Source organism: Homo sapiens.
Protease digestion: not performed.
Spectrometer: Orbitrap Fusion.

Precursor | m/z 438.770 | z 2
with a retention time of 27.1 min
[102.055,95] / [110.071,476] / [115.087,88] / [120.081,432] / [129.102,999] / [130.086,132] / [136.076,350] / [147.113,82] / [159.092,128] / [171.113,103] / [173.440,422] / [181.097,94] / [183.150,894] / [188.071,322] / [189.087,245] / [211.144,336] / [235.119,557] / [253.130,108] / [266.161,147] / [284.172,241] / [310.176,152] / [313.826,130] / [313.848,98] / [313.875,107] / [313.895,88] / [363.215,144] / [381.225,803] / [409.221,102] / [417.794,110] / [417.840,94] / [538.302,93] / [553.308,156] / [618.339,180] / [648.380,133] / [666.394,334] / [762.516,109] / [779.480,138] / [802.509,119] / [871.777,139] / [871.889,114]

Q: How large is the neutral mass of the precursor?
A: 875.525 Da, obtained as 2 × (m/z − 1.00728).

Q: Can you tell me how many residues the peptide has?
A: Length: 8 residues.

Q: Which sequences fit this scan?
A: PLLTAPHK
Probability: 99%

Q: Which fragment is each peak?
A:
110.071 → imm H
129.102 → y1-H2O+
130.086 → y1-NH3+
147.113 → y1+
183.150 → a2+
211.144 → b2+
266.161 → y2-H2O+
284.172 → y2+
363.215 → y3-H2O+
381.225 → y3+
553.308 → y5+
648.380 → y6-H2O+
666.394 → y6+
779.480 → y7+

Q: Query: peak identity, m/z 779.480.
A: m/z 779.480 is y7+: the last 7 residues (LLTAPHK), charge 1+.

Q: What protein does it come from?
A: Cyclic AMP-responsive element-binding protein 3-like protein 1 (CREB3L1, Q96BA8), residues 245 to 252; the same sequence is also encoded elsewhere (other genes: 1).

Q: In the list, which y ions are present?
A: y1, y2, y3, y5, y6 and y7.

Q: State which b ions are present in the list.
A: b2.